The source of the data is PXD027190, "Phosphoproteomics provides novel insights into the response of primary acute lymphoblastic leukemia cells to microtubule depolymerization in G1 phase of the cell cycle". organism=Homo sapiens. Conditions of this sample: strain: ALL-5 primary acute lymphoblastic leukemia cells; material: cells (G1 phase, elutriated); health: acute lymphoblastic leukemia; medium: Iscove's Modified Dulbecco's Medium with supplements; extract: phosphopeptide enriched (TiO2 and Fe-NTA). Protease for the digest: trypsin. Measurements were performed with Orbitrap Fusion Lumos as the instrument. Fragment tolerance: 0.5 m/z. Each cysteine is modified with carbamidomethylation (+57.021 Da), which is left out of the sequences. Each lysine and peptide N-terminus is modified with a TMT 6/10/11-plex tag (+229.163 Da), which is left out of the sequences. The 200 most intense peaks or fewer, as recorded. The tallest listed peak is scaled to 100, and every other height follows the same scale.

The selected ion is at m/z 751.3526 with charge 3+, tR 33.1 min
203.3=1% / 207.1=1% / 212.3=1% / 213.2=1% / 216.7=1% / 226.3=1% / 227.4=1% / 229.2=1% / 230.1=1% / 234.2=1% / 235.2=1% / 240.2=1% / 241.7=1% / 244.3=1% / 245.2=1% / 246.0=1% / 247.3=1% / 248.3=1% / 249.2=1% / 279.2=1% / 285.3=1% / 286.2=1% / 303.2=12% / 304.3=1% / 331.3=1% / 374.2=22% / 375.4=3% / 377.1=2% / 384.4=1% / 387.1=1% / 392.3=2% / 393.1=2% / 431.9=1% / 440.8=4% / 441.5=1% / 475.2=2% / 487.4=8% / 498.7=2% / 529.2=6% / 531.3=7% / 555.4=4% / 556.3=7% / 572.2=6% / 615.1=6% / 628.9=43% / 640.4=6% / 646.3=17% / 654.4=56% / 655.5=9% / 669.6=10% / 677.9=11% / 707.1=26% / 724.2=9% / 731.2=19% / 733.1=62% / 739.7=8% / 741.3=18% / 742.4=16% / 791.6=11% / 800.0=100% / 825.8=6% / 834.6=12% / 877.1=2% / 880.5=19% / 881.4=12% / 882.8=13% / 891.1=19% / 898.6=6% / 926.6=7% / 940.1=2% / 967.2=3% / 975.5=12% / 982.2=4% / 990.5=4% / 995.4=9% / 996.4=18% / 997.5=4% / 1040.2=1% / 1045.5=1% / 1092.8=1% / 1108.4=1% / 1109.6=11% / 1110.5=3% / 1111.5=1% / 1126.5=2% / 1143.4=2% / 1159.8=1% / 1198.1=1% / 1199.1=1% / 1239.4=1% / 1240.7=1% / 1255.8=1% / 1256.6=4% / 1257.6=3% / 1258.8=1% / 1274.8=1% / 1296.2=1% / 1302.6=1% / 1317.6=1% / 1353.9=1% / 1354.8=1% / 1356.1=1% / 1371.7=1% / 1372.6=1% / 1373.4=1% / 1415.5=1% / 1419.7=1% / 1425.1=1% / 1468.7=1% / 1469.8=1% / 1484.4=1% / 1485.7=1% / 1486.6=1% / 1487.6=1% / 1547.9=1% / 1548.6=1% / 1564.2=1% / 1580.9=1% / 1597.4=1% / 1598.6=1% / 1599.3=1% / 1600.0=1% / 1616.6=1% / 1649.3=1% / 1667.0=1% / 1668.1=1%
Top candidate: TSIDAYDNFDNIS[+79.9663]LAQR (99%)
Formula: C91[13C]4H148N24[15N]O36P | Theoretical neutral mass: 2251.0361 Da | Share of listed intensity explained: 61% | Bonds covered: 11 of 16 | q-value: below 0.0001
Marked peaks: y2 (303.2) | y3 (374.2) | y4 (487.4) | y5 (654.4) | y7 (881.4) | y8 (996.4) | y9^2 (572.2) | b3 (531.3) | b4 (646.3) | b6 (880.5) | b6^2 (440.8) | b7 (995.4) | b8 (1109.6) | b8^2 (555.4) | b9 (1256.6) | b9^2 (628.9) | b12^2 (800.0) | b14^2 (940.1) | b15^2 (975.5) | y5-98 (556.3) | y8-98 (898.6) | b13-98^2 (834.6) | b14-98^2 (891.1) | b15-98^2 (926.6) | b16-98^2 (990.5) | y3 M+1 (375.4) | y5 M+1 (655.5) | y8 M+1 (997.5) | b8 M+1 (1110.5)